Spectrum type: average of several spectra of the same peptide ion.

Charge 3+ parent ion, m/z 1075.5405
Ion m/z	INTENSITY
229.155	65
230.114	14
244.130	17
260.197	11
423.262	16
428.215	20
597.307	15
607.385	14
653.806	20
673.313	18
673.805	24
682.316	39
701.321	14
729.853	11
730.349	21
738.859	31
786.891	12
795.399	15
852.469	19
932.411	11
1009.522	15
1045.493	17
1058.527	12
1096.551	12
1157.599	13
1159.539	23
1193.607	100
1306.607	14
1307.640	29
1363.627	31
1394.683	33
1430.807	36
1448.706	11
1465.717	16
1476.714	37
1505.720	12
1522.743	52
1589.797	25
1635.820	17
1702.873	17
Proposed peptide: RSDDLNSGSLNFGLLLGASNPSSAEDALYLK
How sure: 0.99
Could also be: none in contention
Modifications: none
Bonds covered: 18 of 30
Marked peaks: [(260.197, "y2"), (423.262, "y3"), (607.385, "y5"), (1009.522, "y9"), (1096.551, "y10"), (1193.607, "y11"), (597.307, "y11^2"), (1307.640, "y12"), (1394.683, "y13"), (1465.717, "y14"), (1522.743, "y15"), (1635.820, "y16"), (701.321, "b6"), (932.411, "b9"), (1045.493, "b10"), (1159.539, "b11"), (1306.607, "b12"), (653.806, "b12^2"), (1363.627, "b13"), (682.316, "b13^2"), (1476.714, "b14"), (738.859, "b14^2"), (1589.797, "b15"), (795.399, "b15^2"), (1702.873, "b16"), (1448.706, "y14-NH3"), (1505.720, "y15-NH3"), (673.313, "b13-H2O^2"), (673.805, "b13-NH3^2"), (729.853, "b14-H2O^2"), (730.349, "b14-NH3^2"), (786.891, "b15-NH3^2")]

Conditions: Source organism: Escherichia coli. Fragmentation by HCD.